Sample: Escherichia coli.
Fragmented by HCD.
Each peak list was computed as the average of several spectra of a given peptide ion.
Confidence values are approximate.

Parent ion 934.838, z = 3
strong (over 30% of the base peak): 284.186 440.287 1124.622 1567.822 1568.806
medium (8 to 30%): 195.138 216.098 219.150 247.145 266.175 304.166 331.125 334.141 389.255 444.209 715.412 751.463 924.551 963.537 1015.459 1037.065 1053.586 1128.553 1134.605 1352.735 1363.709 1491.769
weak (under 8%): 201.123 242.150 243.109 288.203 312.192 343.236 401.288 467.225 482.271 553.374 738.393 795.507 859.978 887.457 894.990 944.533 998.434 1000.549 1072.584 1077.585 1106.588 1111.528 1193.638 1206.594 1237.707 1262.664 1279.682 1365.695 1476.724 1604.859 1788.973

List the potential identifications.
FVGINQAGQVALLQTQGNPDGH(+57.02)VILR (0.98)

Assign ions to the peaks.
963.537: y8 | 304.166: b3 | 219.150: a2 | 1134.605: y10 | 1363.709: y12 | 751.463: y6 | 247.145: b2 | 1491.769: y13 | 1037.065: y19(2+) | 1262.664: y11 | 1604.859: y14 | 1072.584: y20(2+) | 1193.638: y22(2+) | 401.288: y3 | 944.533: y17(2+) | 894.990: y16(2+) | 1077.585: y9 | 288.203: y2 | 1788.973: y16 | 482.271: y8(2+)

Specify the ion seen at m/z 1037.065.
m/z 1037.065 corresponds to y19(2+), i.e. the last 19 residues (GQVALLQTQGNPDGHVILR), charge 2+.

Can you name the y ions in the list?
y2, y3, y6, y8, y9, y10, y11, y12, y13, y14, y16, y17, y19, y20 and y22.

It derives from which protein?
Phospho-2-dehydro-3-deoxyheptonate aldolase, Tyr-sensitive (aroF, P00888), residues 210 to 235.

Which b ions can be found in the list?
b2 and b3.